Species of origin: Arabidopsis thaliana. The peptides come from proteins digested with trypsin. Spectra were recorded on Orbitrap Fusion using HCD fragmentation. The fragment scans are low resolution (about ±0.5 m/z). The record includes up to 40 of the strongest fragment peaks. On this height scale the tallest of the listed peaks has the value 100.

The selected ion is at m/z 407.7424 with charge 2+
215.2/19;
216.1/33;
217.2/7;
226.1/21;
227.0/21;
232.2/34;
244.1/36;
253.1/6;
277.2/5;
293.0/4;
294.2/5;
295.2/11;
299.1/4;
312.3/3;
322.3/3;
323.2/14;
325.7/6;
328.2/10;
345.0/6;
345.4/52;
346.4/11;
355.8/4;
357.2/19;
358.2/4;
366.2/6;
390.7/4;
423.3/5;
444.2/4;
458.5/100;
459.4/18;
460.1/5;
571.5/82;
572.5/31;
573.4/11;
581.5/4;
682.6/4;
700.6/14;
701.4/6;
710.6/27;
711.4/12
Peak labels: {"215.2": "y2-NH3", "216.1": "a2", "226.1": "b2-H2O", "232.2": "y2", "244.1": "b2", "328.2": "y3-NH3", "345.4": "y3", "357.2": "b3", "358.2": "b3 13C", "458.5": "y4", "459.4": "y4 13C", "571.5": "y5", "572.5": "y5 13C", "682.6": "y6-H2O", "700.6": "y6", "701.4": "y6 13C"}
Plausible peptides:
1. NELLIGR (confidence 45%)
2. NELILGR (confidence 45%)
3. ENILLGR (confidence 10%)
Measured neutral mass: 813.470 Da